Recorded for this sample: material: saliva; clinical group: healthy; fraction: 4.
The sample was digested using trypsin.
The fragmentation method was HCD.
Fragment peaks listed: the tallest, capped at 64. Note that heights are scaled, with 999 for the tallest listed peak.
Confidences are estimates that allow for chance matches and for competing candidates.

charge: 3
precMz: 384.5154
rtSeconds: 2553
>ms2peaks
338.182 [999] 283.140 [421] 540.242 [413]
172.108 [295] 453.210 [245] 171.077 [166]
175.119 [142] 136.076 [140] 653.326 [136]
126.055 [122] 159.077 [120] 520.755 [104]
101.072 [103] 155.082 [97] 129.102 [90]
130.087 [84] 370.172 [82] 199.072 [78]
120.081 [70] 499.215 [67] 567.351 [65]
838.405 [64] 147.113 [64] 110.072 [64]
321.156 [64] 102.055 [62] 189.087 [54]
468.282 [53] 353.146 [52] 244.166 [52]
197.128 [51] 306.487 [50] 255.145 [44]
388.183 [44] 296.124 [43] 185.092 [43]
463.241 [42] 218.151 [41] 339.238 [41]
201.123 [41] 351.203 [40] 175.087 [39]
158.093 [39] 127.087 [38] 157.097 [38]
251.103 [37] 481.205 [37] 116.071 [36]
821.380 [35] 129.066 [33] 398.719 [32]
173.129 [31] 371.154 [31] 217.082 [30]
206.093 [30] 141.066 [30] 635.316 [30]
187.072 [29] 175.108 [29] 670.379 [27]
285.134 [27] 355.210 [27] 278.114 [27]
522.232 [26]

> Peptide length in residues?
It contains 10 residues.

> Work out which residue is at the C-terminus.
That is arginine (R).

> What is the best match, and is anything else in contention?
ESPGQLSDYR (0.99)

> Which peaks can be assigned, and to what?
mz,ion
338.182,y2
283.140,PGQ internal
540.242,y4
453.210,y3
175.119,y1
136.076,immonium Y
653.326,y5
101.072,immonium Q
155.082,PG internal
370.172,SPGQ internal
199.072,b2-H2O
499.215,b5
838.405,y7
321.156,y2-NH3
102.055,a1
189.087,a2
353.146,b4-H2O
296.124,b3-H2O
185.092,SP internal
201.123,LS internal
158.093,y1-NH3
127.087,PG-CO internal
157.097,SP-CO internal
481.205,b5-H2O
821.380,y7-NH3
173.129,LS-CO internal
371.154,b4
217.082,b2
635.316,y5-H2O
522.232,y4-H2O

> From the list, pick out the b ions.
b2, b4 and b5.

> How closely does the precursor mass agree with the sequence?
Error -0.9 ppm vs. calculated m/z 384.5158.

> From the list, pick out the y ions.
y1, y2, y3, y4, y5 and y7.